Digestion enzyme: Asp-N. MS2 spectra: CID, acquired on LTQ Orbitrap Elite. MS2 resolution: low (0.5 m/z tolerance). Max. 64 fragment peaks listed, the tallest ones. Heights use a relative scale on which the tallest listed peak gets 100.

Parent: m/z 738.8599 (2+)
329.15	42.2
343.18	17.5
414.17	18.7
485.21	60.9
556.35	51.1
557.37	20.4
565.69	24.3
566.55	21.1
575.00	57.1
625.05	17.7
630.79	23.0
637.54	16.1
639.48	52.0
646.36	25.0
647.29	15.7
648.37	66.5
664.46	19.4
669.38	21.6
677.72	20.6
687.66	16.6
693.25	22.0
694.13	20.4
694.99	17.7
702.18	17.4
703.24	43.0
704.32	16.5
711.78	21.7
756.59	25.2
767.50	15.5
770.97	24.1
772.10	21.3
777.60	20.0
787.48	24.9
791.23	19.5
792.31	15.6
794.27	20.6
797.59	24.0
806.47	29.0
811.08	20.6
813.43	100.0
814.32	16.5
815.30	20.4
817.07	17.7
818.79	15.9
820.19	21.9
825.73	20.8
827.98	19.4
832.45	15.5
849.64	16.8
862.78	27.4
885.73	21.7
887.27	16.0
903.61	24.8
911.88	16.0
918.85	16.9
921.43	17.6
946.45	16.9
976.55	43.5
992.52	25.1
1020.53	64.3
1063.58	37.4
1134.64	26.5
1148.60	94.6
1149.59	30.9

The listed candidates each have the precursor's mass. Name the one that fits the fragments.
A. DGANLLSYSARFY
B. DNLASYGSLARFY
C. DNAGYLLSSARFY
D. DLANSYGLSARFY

Answer B: DNLASYGSLARFY. Matched fragment ions of the b and y series: 9 for A, 17 for B, 8 for C and 15 for D.

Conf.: 99%
Fragment ions: 329.15 y2, 343.18 b3, 414.17 b4, 485.21 y3, 556.35 y4, 557.37 y4 isotope, 575.00 b11++, 646.36 b6-H2O, 648.37 b12++, 664.46 b6, 669.38 y5, 756.59 y6, 813.43 y7, 814.32 y7 isotope, 921.43 b9, 976.55 y8, 992.52 b10, 1063.58 y9, 1134.64 y10, 1148.60 b11, 1149.59 b11 isotope